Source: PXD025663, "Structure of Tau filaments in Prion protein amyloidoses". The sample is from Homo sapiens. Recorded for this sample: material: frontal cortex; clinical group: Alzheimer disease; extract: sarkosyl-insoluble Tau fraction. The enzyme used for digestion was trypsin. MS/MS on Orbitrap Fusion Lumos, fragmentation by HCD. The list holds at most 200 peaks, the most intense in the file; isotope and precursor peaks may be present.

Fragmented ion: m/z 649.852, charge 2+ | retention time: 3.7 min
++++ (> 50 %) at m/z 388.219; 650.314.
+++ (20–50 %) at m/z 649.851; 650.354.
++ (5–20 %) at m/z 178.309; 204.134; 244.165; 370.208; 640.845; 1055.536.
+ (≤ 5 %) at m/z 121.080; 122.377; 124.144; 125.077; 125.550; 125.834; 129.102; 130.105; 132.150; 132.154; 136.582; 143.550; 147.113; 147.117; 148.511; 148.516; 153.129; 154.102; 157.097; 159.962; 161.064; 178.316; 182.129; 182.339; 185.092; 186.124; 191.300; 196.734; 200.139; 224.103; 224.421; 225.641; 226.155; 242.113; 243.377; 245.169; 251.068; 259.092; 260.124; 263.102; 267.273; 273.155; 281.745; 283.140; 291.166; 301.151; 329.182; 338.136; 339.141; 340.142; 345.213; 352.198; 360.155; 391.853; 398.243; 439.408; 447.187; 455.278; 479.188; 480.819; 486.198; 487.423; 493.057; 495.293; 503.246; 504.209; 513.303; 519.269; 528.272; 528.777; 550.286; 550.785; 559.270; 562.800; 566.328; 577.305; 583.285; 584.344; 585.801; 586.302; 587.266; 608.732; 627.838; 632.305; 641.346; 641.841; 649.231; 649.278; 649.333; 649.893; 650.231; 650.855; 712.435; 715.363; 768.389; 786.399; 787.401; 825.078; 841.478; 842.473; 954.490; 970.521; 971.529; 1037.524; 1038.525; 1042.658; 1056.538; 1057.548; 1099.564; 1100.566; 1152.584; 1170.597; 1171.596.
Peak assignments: 129.102 y1-H2O+, 130.105 y1-H2O+ iso1, 147.113 y1+, 182.129 b2-H2O+, 200.139 b2+, 226.155 y2-H2O+, 244.165 y2+, 245.169 y2+ iso1, 329.182 b3+, 345.213 y3+, 398.243 y4-H2O+, 495.293 y5-H2O+, 513.303 y5+, 519.269 b10-H2O++, 528.272 b10++, 528.777 b10++ iso1, 550.286 y10++, 550.785 y10++ iso1, 559.270 a5+, 566.328 y6-H2O+, 584.344 y6+, 585.801 y11++, 587.266 b5+, 640.845 p-H2O++, 641.346 p-H2O++ iso1, 641.841 p-H2O++ iso2, 649.851 p++, 712.435 y7+, 715.363 b6+, 768.389 b7-H2O+, 786.399 b7+, 787.401 b7+ iso1, 841.478 y8+, 954.490 b9+, 970.521 y9+, 971.529 y9+ iso1, 1037.524 b10-H2O+, 1038.525 b10-H2O+ iso1, 1055.536 b10+, 1056.538 b10+ iso1, 1057.548 b10+ iso2, 1099.564 y10+, 1100.566 y10+ iso1, 1152.584 b11+, 1170.597 y11+, 1171.596 y11+ iso1
Peptide matches:
  KAEEEKAPATPK, probability 99%
Modifications: none
Chemical formula: C56H95N15O20
Theoretical neutral mass: 1297.6878 Da
Cleavages seen: 10 of 11
Protein match: Neurofilament heavy polypeptide (NEFH, P12036)